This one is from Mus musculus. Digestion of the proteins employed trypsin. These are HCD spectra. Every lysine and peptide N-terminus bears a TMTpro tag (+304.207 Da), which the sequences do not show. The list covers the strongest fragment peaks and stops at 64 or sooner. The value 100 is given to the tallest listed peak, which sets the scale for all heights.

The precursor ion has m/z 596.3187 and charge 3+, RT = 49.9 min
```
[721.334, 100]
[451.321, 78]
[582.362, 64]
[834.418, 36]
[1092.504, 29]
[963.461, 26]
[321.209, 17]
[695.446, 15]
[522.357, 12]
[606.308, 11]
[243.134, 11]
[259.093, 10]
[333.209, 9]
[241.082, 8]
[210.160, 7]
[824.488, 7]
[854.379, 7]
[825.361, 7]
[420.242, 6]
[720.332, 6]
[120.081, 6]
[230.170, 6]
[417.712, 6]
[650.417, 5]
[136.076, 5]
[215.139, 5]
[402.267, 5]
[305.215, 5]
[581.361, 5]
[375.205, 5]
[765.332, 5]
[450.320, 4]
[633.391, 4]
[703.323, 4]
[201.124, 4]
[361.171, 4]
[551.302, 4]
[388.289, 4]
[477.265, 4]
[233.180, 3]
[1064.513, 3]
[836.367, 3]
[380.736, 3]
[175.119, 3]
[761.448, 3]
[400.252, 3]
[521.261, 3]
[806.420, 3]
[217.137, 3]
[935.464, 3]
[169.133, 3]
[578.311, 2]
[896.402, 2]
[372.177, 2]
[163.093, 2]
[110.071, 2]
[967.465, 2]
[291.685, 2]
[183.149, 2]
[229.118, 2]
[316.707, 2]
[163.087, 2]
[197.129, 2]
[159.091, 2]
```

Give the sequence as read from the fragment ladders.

The 3+ precursor ion, m/z 596.3187, has neutral mass 1785.934 Da.

The y series is read from the C-terminus and starts from water plus a proton (19.018):
y1 451.321: +432.303 = K(+304.21)
y2 582.362: +131.041 = M
y3 695.446: +113.084 = L/I
y4 824.488: +129.042 = E
End of the y ladder to MH+: 962.45 = an unread stretch

Start at 1.007 (a proton) and follow the b series from the N-terminus:
b1 420.242: +419.235 = D with the terminal +304.21
b2 477.265: +57.023 = G
b3 606.308: +129.043 = E
b4 721.334: +115.026 = D
b5 834.418: +113.084 = L/I
b6 963.461: +129.043 = E
b7 1092.504: +129.043 = E
Going from the last b ion to the whole peptide (MH+ minus water): 676.43 = an unread stretch

Match = DGEDLEELMK, mass (calc.) = 1785.932 Da. The steps do not tell L from I, so the letters chosen there are not shown by the ladders.

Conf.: secure
Fragment annotation:
| m/z | ion |
|---|---|
| 201.124 | internal DL-CO |
| 215.139 | internal LE-CO |
| 229.118 | internal DL |
| 241.082 | internal EE-H2O |
| 243.134 | internal LE |
| 259.093 | internal EE |
| 291.685 | y2²⁺ |
| 305.215 | tag ion |
| 372.177 | internal LEE |
| 420.242 | b1 |
| 451.321 | y1 |
| 477.265 | b2 |
| 578.311 | a3 |
| 582.362 | y2 |
| 606.308 | b3 |
| 695.446 | y3 |
| 703.323 | b4-H2O |
| 721.334 | b4 |
| 806.420 | a5 |
| 824.488 | y4 |
| 834.418 | b5 |
| 935.464 | a6 |
| 963.461 | b6 |
| 1064.513 | a7 |
| 1092.504 | b7 |